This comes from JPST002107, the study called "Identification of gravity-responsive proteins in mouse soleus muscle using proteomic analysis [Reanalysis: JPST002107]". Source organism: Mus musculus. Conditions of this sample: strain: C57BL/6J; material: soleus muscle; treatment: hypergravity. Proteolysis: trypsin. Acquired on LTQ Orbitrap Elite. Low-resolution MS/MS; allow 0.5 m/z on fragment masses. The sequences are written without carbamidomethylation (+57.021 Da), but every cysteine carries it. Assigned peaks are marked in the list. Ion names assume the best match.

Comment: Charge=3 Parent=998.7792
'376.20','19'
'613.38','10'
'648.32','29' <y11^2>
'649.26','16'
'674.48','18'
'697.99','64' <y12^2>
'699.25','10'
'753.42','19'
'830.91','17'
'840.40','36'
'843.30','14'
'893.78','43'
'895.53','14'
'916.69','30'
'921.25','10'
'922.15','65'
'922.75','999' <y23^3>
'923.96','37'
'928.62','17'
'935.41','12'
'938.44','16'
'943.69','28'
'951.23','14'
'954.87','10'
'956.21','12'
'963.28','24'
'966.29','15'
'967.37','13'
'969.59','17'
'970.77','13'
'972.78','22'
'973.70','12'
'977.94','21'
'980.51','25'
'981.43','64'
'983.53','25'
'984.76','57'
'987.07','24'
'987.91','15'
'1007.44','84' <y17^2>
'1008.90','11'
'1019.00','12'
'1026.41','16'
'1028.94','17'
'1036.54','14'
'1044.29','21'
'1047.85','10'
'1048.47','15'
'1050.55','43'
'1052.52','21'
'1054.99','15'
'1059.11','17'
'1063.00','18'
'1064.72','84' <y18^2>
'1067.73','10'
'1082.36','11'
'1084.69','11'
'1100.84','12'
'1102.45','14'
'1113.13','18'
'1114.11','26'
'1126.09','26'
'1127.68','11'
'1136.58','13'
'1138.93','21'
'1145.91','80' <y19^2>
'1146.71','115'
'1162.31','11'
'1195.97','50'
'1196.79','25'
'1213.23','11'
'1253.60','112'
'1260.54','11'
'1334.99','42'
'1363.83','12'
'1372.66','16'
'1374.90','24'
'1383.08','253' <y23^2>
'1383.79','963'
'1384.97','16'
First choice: TQPYDVYDQVEFDVPIGSRGDCYDR, probability 90%
Molecular formula: C130H188N34O46S; Precursor error: +0.7 ppm; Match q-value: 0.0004; Protein match: NADH dehydrogenase [ubiquinone] iron-sulfur protein 2, mitochondrial (Ndufs2, Q91WD5); Protein positions: 305-329; Organism: Mus musculus; Precursor neutral mass: 2993.316 Da